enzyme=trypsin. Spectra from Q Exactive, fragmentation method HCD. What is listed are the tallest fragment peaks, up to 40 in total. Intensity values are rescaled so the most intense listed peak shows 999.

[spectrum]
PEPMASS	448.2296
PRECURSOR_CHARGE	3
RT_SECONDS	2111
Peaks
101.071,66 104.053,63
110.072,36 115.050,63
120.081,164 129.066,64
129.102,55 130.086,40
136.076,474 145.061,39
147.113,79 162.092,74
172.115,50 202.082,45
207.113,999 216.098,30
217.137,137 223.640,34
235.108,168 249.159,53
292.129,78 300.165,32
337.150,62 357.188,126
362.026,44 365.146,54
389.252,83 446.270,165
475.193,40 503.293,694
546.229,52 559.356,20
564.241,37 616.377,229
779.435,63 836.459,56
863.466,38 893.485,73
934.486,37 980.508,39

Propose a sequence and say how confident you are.
SFGASGGYIGGK[+114.0429]K
Confidence in the match: high, 99%

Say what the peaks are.
147.113 -> y1, 389.252 -> y2, 446.270 -> y3, 223.640 -> y3++, 503.293 -> y4, 616.377 -> y5, 779.435 -> y6, 836.459 -> y7, 893.485 -> y8, 980.508 -> y9, 235.108 -> b2, 292.129 -> b3, 564.241 -> b7, 129.102 -> y1-H2O, 130.086 -> y1-NH3, 546.229 -> b7-H2O, 207.113 -> a2, 101.071 -> int. GA-CO, 115.050 -> int. GG, 129.066 -> int. GA, 145.061 -> int. SG, 202.082 -> int. SGG, 216.098 -> int. GAS, 300.165 -> int. GK[+114.0429], 357.188 -> int. GGK[+114.0429], 365.146 -> int. SGGY, 120.081 -> immonium F, 136.076 -> immonium Y

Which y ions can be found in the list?
y1, y2, y3, y4, y5, y6, y7, y8 and y9.

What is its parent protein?
Serine palmitoyltransferase 2 (Sptlc2, P97363), residues 378 to 390 (not unique: other genes encoding it, 1).

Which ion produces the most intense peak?
That's a2 at m/z 207.113, in other words the first 2 residues (SF), charge 1+, minus CO.